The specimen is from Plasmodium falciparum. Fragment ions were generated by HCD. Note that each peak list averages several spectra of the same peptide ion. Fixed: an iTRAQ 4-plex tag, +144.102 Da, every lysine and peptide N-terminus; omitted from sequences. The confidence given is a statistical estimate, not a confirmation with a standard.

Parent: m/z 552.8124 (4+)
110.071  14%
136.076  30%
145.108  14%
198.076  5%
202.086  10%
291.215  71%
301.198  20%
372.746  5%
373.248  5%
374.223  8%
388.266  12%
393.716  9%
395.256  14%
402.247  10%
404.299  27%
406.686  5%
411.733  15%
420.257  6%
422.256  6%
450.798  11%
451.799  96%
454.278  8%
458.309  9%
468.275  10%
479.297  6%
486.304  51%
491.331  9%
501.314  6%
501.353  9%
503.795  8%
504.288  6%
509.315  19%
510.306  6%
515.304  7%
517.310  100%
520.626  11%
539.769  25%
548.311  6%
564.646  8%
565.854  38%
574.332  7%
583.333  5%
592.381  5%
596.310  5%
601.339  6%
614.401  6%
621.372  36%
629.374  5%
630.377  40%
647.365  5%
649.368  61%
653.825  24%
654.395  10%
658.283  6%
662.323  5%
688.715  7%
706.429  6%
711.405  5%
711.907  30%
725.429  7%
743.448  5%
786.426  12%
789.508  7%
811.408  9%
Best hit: IDIYHYELDIKPEK - almost certain, 99%
Molecular formula: C95[13C]9H162N21[15N]3O28; Intensity explained: 72%; Bonds covered: 11 of 13; Order not fixed by the main ion series: I1-I3
Identified fragments:
110.071  14% "H immonium"
136.076  30% "Y immonium"
145.108  14% "intact tag"
198.076  5% "unassigned"
202.086  10% "unassigned"
291.215  71% "y1"
301.198  20% "unassigned"
372.746  5% "unassigned"
373.248  5% "unassigned"
374.223  8% "unassigned"
388.266  12% "unassigned"
393.716  9% "b5(2+)"
395.256  14% "y4(2+)"
402.247  10% "y2-H2O"
404.299  27% "unassigned"
406.686  5% "unassigned"
411.733  15% "unassigned"
420.257  6% "y2"
422.256  6% "unassigned"
450.798  11% "unassigned"
451.799  96% "y5(2+)"
454.278  8% "unassigned"
458.309  9% "a3"
468.275  10% "unassigned"
479.297  6% "unassigned"
486.304  51% "b3"
491.331  9% "unassigned"
501.314  6% "internal-DIK"
501.353  9% "unassigned"
503.795  8% "unassigned"
504.288  6% "unassigned"
509.315  19% "y6(2+)"
510.306  6% "unassigned"
515.304  7% "unassigned"
517.310  100% "y3"
520.626  11% "y10(3+)"
539.769  25% "b7(2+)"
548.311  6% "p-H2O(4+)"
564.646  8% "b11(3+)"
565.854  38% "y7(2+)"
574.332  7% "unassigned"
583.333  5% "unassigned"
592.381  5% "unassigned"
596.310  5% "b8(2+)"
601.339  6% "unassigned"
614.401  6% "internal-LDIK"
621.372  36% "y8-H2O(2+)"
629.374  5% "unassigned"
630.377  40% "y8(2+)"
647.365  5% "unassigned"
649.368  61% "b4"
653.825  24% "b9(2+)"
654.395  10% "unassigned"
658.283  6% "unassigned"
662.323  5% "unassigned"
688.715  7% "unassigned"
706.429  6% "unassigned"
711.405  5% "unassigned"
711.907  30% "y9(2+)"
725.429  7% "unassigned"
743.448  5% "unassigned"
786.426  12% "b5"
789.508  7% "y4"
811.408  9% "unassigned"